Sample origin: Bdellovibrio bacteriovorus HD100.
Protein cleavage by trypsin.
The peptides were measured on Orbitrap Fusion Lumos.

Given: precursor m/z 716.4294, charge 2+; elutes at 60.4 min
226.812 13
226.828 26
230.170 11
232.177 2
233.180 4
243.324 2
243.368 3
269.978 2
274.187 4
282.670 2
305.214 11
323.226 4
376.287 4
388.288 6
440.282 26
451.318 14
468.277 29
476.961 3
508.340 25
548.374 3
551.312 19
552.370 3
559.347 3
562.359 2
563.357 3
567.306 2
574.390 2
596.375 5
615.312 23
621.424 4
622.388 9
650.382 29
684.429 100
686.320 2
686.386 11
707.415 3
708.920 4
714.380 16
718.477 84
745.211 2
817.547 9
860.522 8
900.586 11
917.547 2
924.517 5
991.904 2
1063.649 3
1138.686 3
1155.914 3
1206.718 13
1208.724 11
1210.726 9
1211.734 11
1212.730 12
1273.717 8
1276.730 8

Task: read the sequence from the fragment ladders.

Precursor record: m/z 716.4294 | charge 2+ | neutral mass 1430.844 Da.

Reading the y ions from the C-terminus, with water plus a proton (19.018) as the start:
y1 451.318: +432.300 = K(+304.21)
y2 508.340: +57.022 = G
y3 621.424: +113.084 = L/I
y4 718.477: +97.053 = P
y5 817.547: +99.070 = V
Between the last y ion and the whole peptide (MH+): 614.30 = a gap, perhaps M(+15.99) + Y, after taking off the terminal +304.21

b series | from N-terminus | start H+ (1.007):
b1 468.277: +467.270 = Y with the terminal +304.21
b2 615.312: +147.035 = M(+15.99)
b3 714.380: +99.068 = V
b5 924.517: +210.137 = a gap, perhaps L/I + P
MH+ less water exceeds the last b ion by 489.32, corresponding to a gap, perhaps G + K(+304.21)

Result: [TMTpro]-YM[Oxidation]VPIGK[TMTpro], 1430.845 Da (calculated). The ladders do not distinguish L from I.

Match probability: 99%
Peaks accounted for: y1 (451.318), y2 (508.340), y3 (621.424), y4 (718.477), y5 (817.547), b1 (468.277), b2 (615.312), b3 (714.380), b5 (924.517), y6-CH4SO (900.586), b2-CH4SO (551.312), b3-CH4SO (650.382), b5-CH4SO (860.522), a1 (440.282), a3 (686.386), parent-CH4SO 2+ (684.429), tag ion (305.214)